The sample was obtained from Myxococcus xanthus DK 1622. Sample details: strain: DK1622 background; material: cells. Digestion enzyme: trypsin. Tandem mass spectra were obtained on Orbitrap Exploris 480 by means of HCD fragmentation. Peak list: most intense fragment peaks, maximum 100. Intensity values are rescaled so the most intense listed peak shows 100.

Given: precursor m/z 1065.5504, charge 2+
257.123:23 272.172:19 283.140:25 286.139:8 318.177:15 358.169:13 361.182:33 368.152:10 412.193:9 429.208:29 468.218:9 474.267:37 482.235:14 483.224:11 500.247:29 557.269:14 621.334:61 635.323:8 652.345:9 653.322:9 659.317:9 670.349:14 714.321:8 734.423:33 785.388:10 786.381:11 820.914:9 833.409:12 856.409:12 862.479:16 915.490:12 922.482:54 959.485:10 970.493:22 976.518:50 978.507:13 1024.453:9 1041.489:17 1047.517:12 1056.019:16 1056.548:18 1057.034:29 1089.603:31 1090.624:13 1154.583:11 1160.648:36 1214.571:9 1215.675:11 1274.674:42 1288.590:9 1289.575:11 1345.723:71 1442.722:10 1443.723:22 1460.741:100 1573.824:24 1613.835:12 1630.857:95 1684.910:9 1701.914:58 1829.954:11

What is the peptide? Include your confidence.
1) ATQQAGLDANALNQLFLDAR, confident, 99%

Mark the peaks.
y3 at 361.18, y4 at 474.27, y5 at 621.33, y6 at 734.42, y7 at 862.48, y8 at 976.52, y9 at 1089.60, y10 at 1160.65, y11 at 1274.67, y12 at 1345.72, y13 at 1460.74, y14 at 1573.82, y15 at 1630.86, y16 at 1701.91, y17 at 1829.95, y17++ at 915.49, b4 at 429.21, b5 at 500.25, b6 at 557.27, b7 at 670.35, b8 at 785.39, b9 at 856.41, b11 at 1041.49, b12 at 1154.58, y8-NH3 at 959.49, y13-H2O at 1442.72, y13-NH3 at 1443.72, y15-NH3 at 1613.84, y18-H2O++ at 970.49, b3-H2O at 283.14, b5-H2O at 482.24, b5-NH3 at 483.22, b7-H2O at 652.35, b7-NH3 at 653.32, b11-NH3 at 1024.45, parent-H2O++ at 1056.55, parent-NH3++ at 1057.03, int. QQ at 257.12, int. GLD at 286.14

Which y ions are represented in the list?
y3, y4, y5, y6, y7, y8, y9, y10, y11, y12, y13, y14, y15, y16 and y17.

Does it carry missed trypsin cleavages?
No.